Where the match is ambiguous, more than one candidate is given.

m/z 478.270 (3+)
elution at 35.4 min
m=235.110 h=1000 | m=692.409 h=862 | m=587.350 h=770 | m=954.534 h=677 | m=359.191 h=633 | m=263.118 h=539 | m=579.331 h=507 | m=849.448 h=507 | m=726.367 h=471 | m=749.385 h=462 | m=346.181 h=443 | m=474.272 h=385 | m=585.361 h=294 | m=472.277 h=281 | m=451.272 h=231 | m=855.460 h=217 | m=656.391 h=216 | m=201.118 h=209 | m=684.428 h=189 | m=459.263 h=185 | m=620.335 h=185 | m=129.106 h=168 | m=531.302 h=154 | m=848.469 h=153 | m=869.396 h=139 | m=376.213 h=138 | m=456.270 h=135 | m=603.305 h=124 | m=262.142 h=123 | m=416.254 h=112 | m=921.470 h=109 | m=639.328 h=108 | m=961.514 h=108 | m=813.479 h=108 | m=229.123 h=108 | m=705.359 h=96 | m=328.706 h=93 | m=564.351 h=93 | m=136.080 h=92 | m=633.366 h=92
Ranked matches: {"KVGYTAEVLLPDK": 0.99}
Modified residues: none | Monoisotopic mass: 1431.7973 Da | Explained intensity: 26% | Bonds covered: 7 of 12 | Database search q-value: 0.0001 | Order taken from the database: K1-V2, G3-A6, D12-K13
Assignments: 262.142 y2, 359.191 y3, 472.277 y4, 585.361 y5, 684.428 y6, 813.479 y7, 603.305 y11++, 620.335 b6, 749.385 b7, 848.469 b8, 961.514 b9, 129.106 y1-H2O, 531.302 b5-H2O

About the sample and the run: For digestion, trypsin was used.